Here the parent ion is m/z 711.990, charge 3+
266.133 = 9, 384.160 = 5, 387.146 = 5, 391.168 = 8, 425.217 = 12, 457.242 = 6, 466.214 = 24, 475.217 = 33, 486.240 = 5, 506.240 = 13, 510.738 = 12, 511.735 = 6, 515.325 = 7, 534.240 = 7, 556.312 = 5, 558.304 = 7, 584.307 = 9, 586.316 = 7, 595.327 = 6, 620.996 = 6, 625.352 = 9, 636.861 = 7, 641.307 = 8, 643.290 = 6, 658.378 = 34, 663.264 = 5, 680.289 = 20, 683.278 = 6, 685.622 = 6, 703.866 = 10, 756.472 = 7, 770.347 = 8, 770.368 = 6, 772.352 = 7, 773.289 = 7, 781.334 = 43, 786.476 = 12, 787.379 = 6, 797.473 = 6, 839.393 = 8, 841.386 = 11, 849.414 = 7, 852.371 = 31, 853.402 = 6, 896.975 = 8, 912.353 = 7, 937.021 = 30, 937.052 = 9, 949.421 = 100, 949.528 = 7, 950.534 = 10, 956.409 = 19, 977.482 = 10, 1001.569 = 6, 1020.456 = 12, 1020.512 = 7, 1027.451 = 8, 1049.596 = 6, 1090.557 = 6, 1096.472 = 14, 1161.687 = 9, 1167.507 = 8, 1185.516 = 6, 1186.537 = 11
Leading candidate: ALGPAGC(pam)EADASAPATC(pam)AEMR
P(correct): 0.99
Elemental formula: C85H140N26O32S3 | Calculated monoisotopic mass: 2132.9289 Da | Explained intensity: 51% | Backbone bonds with an ion: 11 of 20 | Source protein: Agrin (AGRN, O00468) | Protein positions: 885-905 | Organism: Homo sapiens
Labelled peaks: 391.168 is y6 2+, 466.214 is y8-H2O 2+, 475.217 is y8 2+, 506.240 is y4, 510.738 is y9 2+, 641.307 is b7, 663.264 is y5-NH3, 680.289 is y5, 770.347 is b8, 781.334 is y6, 841.386 is b9, 852.371 is y7, 949.421 is y8, 956.409 is b10, 1020.456 is y9, 1027.451 is b11, 1096.472 is b12-H2O, 1167.507 is b13-H2O, 1185.516 is b13

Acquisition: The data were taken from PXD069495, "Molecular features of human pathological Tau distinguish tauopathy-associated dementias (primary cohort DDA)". Material from Homo sapiens was analysed. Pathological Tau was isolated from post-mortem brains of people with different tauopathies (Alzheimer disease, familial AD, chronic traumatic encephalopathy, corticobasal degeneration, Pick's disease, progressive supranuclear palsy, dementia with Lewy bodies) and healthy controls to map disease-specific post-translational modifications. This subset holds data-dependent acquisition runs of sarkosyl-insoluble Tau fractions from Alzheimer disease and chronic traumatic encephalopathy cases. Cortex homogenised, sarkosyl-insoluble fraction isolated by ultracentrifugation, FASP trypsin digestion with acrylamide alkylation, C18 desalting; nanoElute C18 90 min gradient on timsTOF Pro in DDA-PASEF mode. The sample: material: cerebral cortex; clinical group: Alzheimer disease; extract: sarkosyl-insoluble fraction. Digestion was done with trypsin. Data were collected on timsTOF Pro.